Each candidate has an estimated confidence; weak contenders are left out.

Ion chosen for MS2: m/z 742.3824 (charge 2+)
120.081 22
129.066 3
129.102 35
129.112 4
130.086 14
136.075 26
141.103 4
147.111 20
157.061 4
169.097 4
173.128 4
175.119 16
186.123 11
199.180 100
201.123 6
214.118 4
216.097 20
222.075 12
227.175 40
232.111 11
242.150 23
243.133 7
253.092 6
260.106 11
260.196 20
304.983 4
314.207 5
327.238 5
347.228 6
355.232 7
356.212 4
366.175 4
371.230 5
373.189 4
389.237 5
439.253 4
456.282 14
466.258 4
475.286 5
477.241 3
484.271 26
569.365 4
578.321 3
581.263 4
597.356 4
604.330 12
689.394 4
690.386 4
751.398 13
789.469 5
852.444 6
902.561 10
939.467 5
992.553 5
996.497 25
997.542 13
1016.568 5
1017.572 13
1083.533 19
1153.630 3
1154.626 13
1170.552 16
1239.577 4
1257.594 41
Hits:
- LLSSSGSTFEQSIK: 99%
Formula: C64H106N16O24
Mass error: -4.3 ppm
Cleavages seen: 11 of 13
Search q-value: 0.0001
Species: Mus musculus
Order taken from the database: G6-S7
Ion assignments: 120.081: imm F; 129.102: y1-H2O+; 130.086: y1-NH3+; 147.111: y1+; 173.128: int LS-CO; 199.180: a2+; 201.123: int LS; 216.097: int QS; 227.175: b2+; 260.196: y2+; 314.207: b3+; 347.228: y3+; 475.286: y4+; 604.330: y5+; 751.398: y6+; 852.444: y7+; 996.497: y9+; 1083.533: y10+; 1170.552: y11+; 1239.577: y12-H2O+; 1257.594: y12+

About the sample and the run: Material from Mus musculus was analysed. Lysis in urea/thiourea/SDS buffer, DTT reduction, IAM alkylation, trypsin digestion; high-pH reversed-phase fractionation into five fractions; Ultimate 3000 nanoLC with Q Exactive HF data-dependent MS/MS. Recorded for this sample: material: male germ cells; fraction: fraction 3. Protein digestion was performed with trypsin. Recorded with HCD fragmentation (instrument: Q Exactive HF).